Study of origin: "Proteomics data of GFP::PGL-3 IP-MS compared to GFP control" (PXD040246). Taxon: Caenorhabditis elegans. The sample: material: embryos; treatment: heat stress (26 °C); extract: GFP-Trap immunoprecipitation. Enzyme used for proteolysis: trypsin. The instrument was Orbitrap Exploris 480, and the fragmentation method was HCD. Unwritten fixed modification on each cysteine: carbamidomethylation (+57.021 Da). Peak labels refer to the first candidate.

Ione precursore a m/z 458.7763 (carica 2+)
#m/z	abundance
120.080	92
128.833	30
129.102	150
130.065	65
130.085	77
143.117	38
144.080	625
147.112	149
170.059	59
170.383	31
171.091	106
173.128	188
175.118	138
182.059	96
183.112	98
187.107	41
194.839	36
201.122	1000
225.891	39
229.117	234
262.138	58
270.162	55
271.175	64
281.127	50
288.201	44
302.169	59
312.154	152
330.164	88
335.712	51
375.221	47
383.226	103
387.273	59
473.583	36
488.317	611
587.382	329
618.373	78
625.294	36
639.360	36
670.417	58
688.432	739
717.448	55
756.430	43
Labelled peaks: 175.118 = y_1, 288.201 = y_2, 387.273 = y_3, 488.317 = y_4, 587.382 = y_5, 688.432 = y_6, 229.117 = b_2, 330.164 = b_3, 271.175 = y_2-NH3, 670.417 = y_6-H2O, 335.712 = y_6-H2O 2+, 312.154 = b_3-H2O, 201.122 = a_2, 302.169 = a_3
Sequence: DLTVTVLR
Est. probability: 0.99
Next best: none in contention
Modifications: none
Chemical formula: C40H73N11O13
Calculated mass: 915.5389 Da
Precursor error: -1.0 ppm
Matched intensity: 59%
Backbone bonds with an ion: 6 of 7
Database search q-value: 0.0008
From protein: tRNA (guanine(26)-N(2))-dimethyltransferase (trm-1, Q23270)
Location: 48-55
Protein's organism: Caenorhabditis elegans
Neutral mass: 915.538 Da